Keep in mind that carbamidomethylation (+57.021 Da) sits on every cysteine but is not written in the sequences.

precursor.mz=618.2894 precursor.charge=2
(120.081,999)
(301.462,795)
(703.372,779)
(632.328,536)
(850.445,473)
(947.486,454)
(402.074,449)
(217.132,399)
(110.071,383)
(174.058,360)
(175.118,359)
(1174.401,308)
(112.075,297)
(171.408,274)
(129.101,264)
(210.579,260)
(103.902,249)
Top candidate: (ac)-MDPFADTLQR, 0.99
Mods: acetylation on the N-terminus
Backbone bonds with an ion: 6 of 9
Measured neutral mass: 1234.564 Da
Peak labels:
* 175.12 = y1
* 632.33 = y5
* 703.37 = y6
* 850.45 = y7
* 947.49 = y8
* 174.06 = b1
* 120.08 = F immonium

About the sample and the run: Sample species: Sus scrofa domesticus. The digest was prepared with trypsin. Fragmentation was carried out by HCD, with Q Exactive HF as the instrument.